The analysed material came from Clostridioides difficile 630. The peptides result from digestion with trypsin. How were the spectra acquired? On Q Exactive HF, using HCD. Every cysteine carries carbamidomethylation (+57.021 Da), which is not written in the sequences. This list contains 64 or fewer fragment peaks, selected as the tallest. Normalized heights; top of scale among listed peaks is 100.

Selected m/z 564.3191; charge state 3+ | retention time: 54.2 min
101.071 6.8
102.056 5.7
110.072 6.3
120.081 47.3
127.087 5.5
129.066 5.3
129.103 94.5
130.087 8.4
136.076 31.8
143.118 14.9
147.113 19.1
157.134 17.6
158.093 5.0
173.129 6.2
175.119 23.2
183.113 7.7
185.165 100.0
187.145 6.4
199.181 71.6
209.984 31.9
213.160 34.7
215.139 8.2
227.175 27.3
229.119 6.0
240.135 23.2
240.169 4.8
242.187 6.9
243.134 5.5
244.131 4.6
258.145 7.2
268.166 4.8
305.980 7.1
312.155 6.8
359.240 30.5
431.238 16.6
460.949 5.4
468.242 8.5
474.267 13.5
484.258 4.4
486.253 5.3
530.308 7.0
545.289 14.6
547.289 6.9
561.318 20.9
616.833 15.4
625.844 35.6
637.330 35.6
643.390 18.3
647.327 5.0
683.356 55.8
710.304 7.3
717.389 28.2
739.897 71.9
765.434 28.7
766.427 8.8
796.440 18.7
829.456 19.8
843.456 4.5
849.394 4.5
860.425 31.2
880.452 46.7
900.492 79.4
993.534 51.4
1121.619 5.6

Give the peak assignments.
102.06 = immonium E | 136.08 = immonium Y | 158.09 = y1-NH3 | 175.12 = y1 | 185.17 = a2 | 199.18 = int LI-CO | 213.16 = b2 | 227.18 = int LI | 229.12 = int ID | 240.14 = int EK-H2O | 242.19 = int KL | 244.13 = int DK | 258.15 = int EK | 359.24 = y3 | 474.27 = y4 | 486.25 = int IDEK | 561.32 = y9²⁺ | 616.83 = y10-H2O²⁺ | 625.84 = y10²⁺ | 637.33 = y5 | 683.36 = y11²⁺ | 739.90 = y12²⁺ | 765.43 = y6 | 796.44 = y13²⁺ | 880.45 = y7 | 993.53 = y8 | 1121.62 = y9

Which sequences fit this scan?
VLIDEKLDKYDIAR
Probability correct: 99%
Close rivals: none in contention

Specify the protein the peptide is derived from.
Molybdopterin molybdenumtransferase (CD630_20690, Q188D6), residues 303 to 316.

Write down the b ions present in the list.
b2.

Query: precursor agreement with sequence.
theoretical_mz=564.3173; error=+3.2 ppm.

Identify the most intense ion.
The annotation at m/z 185.165 is a2, which stands for the first 2 residues (VL), charge 1+, minus CO.